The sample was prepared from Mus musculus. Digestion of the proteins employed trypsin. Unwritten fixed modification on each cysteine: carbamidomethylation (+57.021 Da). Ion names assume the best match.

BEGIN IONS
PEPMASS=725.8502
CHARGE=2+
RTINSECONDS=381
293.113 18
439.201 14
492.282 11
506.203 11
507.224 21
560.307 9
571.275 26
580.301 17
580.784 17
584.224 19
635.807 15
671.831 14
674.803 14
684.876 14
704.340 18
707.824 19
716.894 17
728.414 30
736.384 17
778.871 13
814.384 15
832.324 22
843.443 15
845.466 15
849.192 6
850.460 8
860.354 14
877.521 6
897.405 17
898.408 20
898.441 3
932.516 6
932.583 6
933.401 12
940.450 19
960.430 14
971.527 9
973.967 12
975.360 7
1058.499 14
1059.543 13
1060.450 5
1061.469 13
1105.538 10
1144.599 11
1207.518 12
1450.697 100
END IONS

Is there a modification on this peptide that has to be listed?
No, none to report.

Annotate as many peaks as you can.
293.11 b2 | 492.28 y4 | 571.28 y11-NH3++ | 635.81 y12-NH3++ | 728.41 y6 | 860.35 b8 | 1060.45 b10 | 1207.52 b11 | 1450.70 precursor

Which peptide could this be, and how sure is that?
YETSAGNHVTFPK (prob. 0.99)

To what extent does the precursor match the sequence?
Theoretical m/z 725.8517; mass error -2.1 ppm.

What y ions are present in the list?
y4 and y6.

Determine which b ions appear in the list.
b2, b8, b10 and b11.

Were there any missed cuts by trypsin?
There are none.